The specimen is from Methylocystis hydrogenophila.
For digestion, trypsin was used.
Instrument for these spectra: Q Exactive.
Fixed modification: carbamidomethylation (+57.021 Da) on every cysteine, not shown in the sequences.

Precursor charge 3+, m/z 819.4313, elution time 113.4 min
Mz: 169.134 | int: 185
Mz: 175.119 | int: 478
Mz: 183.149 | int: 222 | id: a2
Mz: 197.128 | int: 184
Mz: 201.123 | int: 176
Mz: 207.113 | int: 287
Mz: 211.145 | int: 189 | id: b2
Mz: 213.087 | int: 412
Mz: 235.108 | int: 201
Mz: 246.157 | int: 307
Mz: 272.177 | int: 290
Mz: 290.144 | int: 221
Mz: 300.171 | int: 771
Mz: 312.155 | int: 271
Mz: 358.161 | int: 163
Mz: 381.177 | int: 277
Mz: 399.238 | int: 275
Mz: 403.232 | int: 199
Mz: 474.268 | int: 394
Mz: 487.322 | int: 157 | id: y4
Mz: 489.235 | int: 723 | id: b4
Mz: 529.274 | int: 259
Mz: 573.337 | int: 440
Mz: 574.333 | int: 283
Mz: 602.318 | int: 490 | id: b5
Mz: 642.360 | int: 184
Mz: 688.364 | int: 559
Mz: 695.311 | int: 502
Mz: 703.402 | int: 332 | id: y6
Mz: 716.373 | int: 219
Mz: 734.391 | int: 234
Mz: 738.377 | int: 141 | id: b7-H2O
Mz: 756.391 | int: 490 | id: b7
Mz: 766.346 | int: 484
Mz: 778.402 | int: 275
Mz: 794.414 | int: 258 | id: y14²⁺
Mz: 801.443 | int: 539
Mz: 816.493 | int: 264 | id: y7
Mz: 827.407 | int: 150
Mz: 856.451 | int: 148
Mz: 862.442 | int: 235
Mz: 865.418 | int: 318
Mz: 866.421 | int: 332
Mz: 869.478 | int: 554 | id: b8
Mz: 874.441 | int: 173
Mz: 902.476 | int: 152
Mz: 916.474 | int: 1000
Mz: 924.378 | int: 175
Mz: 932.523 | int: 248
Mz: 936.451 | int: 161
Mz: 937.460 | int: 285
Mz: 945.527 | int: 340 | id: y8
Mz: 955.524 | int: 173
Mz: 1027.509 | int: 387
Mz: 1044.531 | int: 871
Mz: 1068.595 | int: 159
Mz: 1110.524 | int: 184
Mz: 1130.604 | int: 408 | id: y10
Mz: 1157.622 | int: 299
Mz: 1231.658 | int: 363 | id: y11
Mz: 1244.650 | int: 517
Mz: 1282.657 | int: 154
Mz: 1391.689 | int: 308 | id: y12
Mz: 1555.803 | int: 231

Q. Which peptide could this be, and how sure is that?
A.
1) PIYDIPGLPVCTGQELTDNLLK (confidence 99%)

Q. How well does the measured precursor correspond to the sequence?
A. Calculated m/z: 819.4296; error: +2.1 ppm.